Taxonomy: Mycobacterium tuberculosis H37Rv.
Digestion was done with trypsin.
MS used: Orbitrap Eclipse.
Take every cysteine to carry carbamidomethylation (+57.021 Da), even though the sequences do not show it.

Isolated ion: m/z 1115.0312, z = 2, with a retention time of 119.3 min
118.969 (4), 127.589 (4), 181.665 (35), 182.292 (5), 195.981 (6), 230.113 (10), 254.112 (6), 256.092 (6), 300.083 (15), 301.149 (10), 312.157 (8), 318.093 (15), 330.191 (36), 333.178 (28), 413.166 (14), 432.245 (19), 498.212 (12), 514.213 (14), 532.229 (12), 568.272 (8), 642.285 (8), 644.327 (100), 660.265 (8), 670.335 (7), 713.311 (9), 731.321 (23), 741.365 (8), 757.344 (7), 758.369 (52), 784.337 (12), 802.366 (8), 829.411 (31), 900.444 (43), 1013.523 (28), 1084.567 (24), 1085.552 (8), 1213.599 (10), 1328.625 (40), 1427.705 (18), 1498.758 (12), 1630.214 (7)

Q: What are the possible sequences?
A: DDSLTQAAVDEALAANPDVADK 0.99

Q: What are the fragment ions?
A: int(TQ) at 230.11 | b3-H2O at 300.08 | int(TQA) at 301.15 | int(PDV) at 312.16 | b3 at 318.09 | y3 at 333.18 | b4-H2O at 413.17 | y4 at 432.25 | b5-H2O at 514.21 | b5 at 532.23 | b6-H2O at 642.29 | y6 at 644.33 | b7-H2O at 713.31 | b7 at 731.32 | y15-NH3++ at 741.37 | y7 at 758.37 | b8-H2O at 784.34 | b8 at 802.37 | y8 at 829.41 | y9 at 900.44 | y10 at 1013.52 | y11 at 1084.57 | y12 at 1213.60 | y13 at 1328.63 | y14 at 1427.71 | y15 at 1498.76

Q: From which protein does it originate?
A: Aspartyl/glutamyl-tRNA(Asn/Gln) amidotransferase subunit B (gatB, P9WN61), residues 448 to 469.

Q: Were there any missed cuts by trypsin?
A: The peptide contains none.